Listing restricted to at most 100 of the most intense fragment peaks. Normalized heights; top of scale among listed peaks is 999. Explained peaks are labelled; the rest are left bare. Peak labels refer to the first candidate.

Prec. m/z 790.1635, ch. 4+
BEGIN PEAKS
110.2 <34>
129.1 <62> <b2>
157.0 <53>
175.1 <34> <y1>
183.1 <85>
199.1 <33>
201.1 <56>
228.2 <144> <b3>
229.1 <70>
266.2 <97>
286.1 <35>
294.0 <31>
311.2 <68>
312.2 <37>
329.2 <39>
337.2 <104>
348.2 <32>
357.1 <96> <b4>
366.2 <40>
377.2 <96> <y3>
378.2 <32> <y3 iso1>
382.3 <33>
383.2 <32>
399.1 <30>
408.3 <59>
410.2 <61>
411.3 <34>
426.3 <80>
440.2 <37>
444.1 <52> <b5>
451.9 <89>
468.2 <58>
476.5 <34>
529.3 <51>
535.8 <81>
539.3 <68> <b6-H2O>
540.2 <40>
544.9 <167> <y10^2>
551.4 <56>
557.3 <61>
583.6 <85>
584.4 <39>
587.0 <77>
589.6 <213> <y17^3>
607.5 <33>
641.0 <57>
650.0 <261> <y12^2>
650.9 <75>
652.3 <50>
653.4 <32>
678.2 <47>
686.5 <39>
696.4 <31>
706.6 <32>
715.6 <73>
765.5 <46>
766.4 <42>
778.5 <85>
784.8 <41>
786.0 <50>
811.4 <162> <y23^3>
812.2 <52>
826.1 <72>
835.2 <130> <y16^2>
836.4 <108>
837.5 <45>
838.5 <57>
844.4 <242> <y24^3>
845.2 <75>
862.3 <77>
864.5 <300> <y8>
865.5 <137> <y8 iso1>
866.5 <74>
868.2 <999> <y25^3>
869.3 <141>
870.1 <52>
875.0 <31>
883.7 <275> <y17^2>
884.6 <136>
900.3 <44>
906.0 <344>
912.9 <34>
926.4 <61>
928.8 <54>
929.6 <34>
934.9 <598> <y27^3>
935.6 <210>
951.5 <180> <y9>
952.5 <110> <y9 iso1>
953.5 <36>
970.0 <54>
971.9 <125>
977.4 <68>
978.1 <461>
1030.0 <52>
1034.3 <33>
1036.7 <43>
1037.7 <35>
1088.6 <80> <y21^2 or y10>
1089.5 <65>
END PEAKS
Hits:
- AGVESIAVVRPELAPPAAMPLHSPAFGDMAR: 99%
Theoretical neutral mass: 3156.6212 Da
Precursor error: +1.2 ppm
Backbone bonds with an ion: 15 of 30
Observed mass: 3156.625 Da

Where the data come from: Organisms in this study: Rhizobium sp. Leaf68 and Sphingomonas sp. Leaf257. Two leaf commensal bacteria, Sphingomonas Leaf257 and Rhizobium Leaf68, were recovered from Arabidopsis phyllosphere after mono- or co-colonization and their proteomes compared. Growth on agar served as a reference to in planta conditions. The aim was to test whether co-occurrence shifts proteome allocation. Cleaved with trypsin. Peptides were fragmented with HCD and the spectra were recorded on Orbitrap Fusion. Low-resolution MS/MS; allow 0.5 m/z on fragment masses.